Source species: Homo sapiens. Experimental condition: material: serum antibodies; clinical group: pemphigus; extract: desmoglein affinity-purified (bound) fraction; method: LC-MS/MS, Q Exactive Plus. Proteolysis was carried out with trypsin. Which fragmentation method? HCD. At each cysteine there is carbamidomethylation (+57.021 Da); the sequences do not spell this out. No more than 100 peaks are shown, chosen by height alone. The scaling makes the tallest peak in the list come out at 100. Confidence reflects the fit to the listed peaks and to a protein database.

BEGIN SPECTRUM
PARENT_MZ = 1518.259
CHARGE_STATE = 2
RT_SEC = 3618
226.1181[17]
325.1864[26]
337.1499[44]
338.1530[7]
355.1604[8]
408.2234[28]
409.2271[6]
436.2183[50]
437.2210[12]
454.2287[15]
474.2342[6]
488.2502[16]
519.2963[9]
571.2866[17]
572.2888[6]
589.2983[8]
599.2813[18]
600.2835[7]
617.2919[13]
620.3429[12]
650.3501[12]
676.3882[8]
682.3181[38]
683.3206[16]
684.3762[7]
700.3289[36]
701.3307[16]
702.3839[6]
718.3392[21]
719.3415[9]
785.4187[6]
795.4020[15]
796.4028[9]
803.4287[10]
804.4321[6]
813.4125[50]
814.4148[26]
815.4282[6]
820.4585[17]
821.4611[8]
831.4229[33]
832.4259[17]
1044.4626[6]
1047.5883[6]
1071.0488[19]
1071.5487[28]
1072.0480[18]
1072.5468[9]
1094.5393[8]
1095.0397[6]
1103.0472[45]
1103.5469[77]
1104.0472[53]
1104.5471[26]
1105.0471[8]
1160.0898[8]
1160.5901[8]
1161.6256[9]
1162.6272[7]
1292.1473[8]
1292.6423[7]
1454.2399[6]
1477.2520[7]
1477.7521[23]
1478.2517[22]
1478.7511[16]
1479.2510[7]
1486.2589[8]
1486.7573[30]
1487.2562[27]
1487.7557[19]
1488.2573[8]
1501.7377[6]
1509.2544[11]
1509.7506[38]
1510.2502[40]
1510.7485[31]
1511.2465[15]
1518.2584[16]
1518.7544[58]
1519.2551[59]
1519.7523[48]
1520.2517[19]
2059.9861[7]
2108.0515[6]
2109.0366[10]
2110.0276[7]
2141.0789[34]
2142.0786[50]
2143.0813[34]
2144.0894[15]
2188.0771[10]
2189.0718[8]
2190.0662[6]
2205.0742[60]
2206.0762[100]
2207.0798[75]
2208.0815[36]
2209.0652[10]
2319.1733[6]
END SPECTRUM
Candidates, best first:
- EPQVYTLPPSQEEM[+15.9949]TKNQVSLTCLVK	99%
PTMs: oxidation on M14; Molecular formula: C131H215N33O45S2; Matched intensity: 70%; Source protein: Immunoglobulin heavy constant gamma 4 (IGHG4, P01861); Position in protein: 225-250; Taxon: Homo sapiens
Fragment assignments:
int. PQ	226.1181
int. PQV	325.1864
b3-H2O	337.1499
b3-H2O 13C	338.1530
b3	355.1604
b4-H2O	436.2183
b4-H2O 13C	437.2210
b4	454.2287
int. TCLV	474.2342
int. PQVY	488.2502
y4	519.2963
a5	589.2983
b5-H2O	599.2813
b5-H2O 13C	600.2835
b5	617.2919
y5	620.3429
b6-H2O	700.3289
b6-H2O 13C	701.3307
int. PQVYTL	702.3839
b6	718.3392
b6 13C	719.3415
y7-NH3	803.4287
y7-NH3 13C	804.4321
b7-H2O	813.4125
b7-H2O 13C	814.4148
y7	820.4585
y7 13C	821.4611
b7	831.4229
b7 13C	832.4259
y9	1047.5883
y19-CH4SO++	1071.0488
y19-CH4SO++ 13C	1071.5487
y19-CH4SO++ 13C2	1072.0480
y19-CH4SO++ 13C3	1072.5468
b10-H2O	1094.5393
y19++	1103.0472
y19++ 13C	1103.5469
y19++ 13C2	1104.0472
y19++ 13C3	1104.5471
y10	1161.6256
y10 13C	1162.6272
parent-CH4SO++	1486.2589
parent-H2O++	1509.2544
parent-NH3++	1509.7506
parent-NH3++ 13C	1510.2502
parent-NH3++ 13C2	1510.7485
parent-NH3++ 13C3	1511.2465
parent++	1518.2584
y18	2108.0515
y19-CH4SO	2141.0789
y19-CH4SO 13C	2142.0786
y19-CH4SO 13C2	2143.0813
y19-CH4SO 13C3	2144.0894
y19-NH3	2188.0771
y19-NH3 13C	2189.0718
y19-NH3 13C2	2190.0662
y19	2205.0742
y19 13C	2206.0762
y19 13C2	2207.0798
y19 13C3	2208.0815